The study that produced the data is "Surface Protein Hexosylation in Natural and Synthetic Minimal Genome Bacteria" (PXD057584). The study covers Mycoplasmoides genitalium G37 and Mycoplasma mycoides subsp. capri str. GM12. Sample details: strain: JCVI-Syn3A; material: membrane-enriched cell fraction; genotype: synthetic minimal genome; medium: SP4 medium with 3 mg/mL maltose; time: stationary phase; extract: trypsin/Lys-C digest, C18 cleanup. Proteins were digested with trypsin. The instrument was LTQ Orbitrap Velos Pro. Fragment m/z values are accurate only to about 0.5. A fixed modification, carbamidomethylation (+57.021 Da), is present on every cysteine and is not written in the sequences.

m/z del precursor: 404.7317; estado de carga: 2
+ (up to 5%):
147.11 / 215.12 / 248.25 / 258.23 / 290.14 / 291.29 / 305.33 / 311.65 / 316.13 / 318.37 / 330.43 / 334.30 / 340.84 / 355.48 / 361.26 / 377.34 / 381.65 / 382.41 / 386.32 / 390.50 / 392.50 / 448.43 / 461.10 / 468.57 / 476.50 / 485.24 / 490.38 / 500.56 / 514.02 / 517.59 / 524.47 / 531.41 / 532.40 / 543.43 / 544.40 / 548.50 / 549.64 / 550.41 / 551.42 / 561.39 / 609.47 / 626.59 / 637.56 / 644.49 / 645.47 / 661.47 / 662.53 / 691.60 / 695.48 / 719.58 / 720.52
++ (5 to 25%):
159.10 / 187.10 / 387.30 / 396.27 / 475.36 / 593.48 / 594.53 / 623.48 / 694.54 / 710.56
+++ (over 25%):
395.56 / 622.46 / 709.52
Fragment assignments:
147.11  y(1)
248.25  y(2)
475.36  y(4)
622.46  y(5)
709.52  y(6)
187.10  b(2)
561.39  b(5)
662.53  b(6)
644.49  b(6)-H2O
159.10  a(2)
395.56  p-H2O++
476.50  y(4) iso1
623.48  y(5) iso1
710.56  y(6) iso1
Candidate peptides:
1. VSFNITK - secure
Modified residues: none; Chemical formula: C37H61N9O11; Monoisotopic mass: 807.4491 Da; Precursor mass error: -0.3 ppm; Explained intensity: 65%; Bonds covered: 5 of 6; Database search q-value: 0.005